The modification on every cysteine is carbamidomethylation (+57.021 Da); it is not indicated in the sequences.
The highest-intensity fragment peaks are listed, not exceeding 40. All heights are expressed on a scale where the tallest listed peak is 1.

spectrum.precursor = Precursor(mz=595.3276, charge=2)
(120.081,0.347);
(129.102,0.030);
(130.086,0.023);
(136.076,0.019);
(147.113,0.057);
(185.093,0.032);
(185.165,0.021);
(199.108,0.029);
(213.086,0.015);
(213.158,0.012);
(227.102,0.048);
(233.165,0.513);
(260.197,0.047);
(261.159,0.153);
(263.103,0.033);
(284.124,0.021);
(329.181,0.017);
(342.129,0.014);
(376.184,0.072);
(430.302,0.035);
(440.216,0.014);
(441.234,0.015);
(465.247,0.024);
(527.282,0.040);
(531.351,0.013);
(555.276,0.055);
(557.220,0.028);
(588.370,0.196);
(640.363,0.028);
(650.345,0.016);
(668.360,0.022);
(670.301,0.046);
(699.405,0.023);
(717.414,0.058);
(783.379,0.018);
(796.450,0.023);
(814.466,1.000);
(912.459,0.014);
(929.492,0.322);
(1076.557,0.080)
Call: IFDPEGTGILK 99%
Modified residues: none
Molecular formula: C55H88N12O17
Calculated mass: 1188.6390 Da
Precursor mass error: +1.4 ppm
Share of listed intensity explained: 92%
Cleavages seen: 9 of 10
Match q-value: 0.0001
From protein: Myosin regulatory light chain 10 (myl10, Q567X8)
Organism: Danio rerio
Neutral mass: 1188.641 Da
Fragment assignments:
y1 +K 147.113
y2 +L 260.197
y4 +GI 430.302
y5 +T 531.351
y6 +G 588.370
y7 +E 717.414
y8 +P 814.466
y9 +D 929.492
y9²⁺ 465.247
y10 +F 1076.557
b2 +IF 261.159
b3 +D 376.184
y1-H2O 129.102
y1-NH3 130.086
y7-H2O 699.405
y8-H2O 796.450
a2 233.165
internal-DP-CO 185.093
internal-PE-CO 199.108
internal-DP 213.086
internal-PE 227.102
internal-FD 263.103
internal-PEG 284.124
internal-GTGI 329.181
internal-DPE 342.129
internal-PEGTGI 555.276
F immonium 120.081

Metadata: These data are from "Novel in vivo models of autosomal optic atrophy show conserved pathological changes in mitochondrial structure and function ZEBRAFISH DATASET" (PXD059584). The sample analysed here came from Danio rerio. The sample: material: larval heads. The proteins underwent trypsin digestion. MS instrument: Q Exactive. Note that fragments of known charge are reported as if singly charged.